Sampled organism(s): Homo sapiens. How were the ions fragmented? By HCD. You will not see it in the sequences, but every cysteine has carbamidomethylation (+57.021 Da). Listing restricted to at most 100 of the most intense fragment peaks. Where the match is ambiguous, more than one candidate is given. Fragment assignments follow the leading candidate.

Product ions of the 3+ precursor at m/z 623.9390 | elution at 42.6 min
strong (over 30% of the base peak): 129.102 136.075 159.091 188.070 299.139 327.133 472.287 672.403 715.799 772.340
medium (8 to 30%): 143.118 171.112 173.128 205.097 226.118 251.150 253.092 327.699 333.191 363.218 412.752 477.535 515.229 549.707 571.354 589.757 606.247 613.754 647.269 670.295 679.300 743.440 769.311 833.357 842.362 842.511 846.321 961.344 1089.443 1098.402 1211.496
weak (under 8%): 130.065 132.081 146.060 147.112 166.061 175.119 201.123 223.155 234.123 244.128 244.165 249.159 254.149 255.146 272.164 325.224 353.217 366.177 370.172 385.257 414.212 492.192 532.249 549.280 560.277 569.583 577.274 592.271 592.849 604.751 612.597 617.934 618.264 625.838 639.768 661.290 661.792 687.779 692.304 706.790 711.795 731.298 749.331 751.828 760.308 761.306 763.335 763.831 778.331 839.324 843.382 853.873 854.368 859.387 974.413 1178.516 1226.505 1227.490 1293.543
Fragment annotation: 205.097: y1 +W, 333.191: y2 +K, 592.271: y5 +GSD, 778.331: y7 +GE, 1178.516: y10 +DRE, 589.757: y10²⁺, 1293.543: y11 +D, 647.269: y11²⁺, 715.799: y12²⁺ +H, 477.535: y12³⁺, 772.340: y13²⁺ +L, 515.229: y13³⁺, 853.873: y14²⁺ +Y, 569.583: y14³⁺, 327.133: b2 +YY, 577.274: b4 +LH, 692.304: b5 +D, 639.768: b10²⁺, 711.795: b12²⁺ +GS, 769.311: b13²⁺ +D, 833.357: b14²⁺ +K, 761.306: y7-NH3, 706.790: y12-H2O²⁺, 763.335: y13-H2O²⁺, 763.831: y13-NH3²⁺, 760.308: b13-H2O²⁺, 299.139: a2, 549.280: a4, 617.934: prec-H2O³⁺, 618.264: prec-NH3³⁺, 366.177: int(LHD), 414.212: int(YLH), 136.075: immonium Y, 159.091: immonium W, 854.368: y14²⁺+i
Best match: YYLHDDREGEGSDKW 99%
Calculated mass: 1868.7966 Da
Matched intensity: 45%
From protein: Thyroid hormone receptor-associated protein 3 (THRAP3, Q9Y2W1)
Protein positions: 880-894
Taxon: Homo sapiens
Measured neutral mass: 1868.795 Da
Stretches of unproven order: D6-E8, G9-E10, G11-S12